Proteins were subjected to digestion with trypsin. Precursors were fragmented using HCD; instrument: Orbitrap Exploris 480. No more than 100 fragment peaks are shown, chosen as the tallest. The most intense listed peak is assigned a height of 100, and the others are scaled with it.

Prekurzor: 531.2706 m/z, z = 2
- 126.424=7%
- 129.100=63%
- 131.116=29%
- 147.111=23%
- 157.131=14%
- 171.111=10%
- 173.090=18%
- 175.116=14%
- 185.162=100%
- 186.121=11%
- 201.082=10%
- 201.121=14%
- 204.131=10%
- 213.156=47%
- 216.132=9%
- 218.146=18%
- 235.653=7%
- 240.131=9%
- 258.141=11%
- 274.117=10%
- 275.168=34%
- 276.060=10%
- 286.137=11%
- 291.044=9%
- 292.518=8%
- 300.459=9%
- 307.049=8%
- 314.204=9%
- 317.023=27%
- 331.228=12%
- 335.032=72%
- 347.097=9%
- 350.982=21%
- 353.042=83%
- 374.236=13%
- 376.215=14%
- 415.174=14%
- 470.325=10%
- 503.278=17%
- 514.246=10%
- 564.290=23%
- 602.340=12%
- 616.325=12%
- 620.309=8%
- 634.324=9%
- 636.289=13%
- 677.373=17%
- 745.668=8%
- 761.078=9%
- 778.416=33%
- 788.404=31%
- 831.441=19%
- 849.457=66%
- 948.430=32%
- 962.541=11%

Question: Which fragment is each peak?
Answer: 147.11 = y1; 204.13 = y2; 275.17 = y3; 374.24 = y4; 503.28 = y5; 602.34 = y6; 788.40 = y8; 948.43 = y9; 274.12 = b2; 129.10 = y1-H2O; 186.12 = y2-H2O; 258.14 = y3-NH3

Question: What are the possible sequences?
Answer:
1. IC[Carbamidomethyl]DAVEVAGK (confidence 95%)
Likely co-fragmented peptide: VLATLSTTQK/2 at m/z 531.31, with 213.16 = b2; 376.22 = y3; 564.29 = y5; 677.37 = y6; 778.42 = y7; 849.46 = y8; 962.54 = y9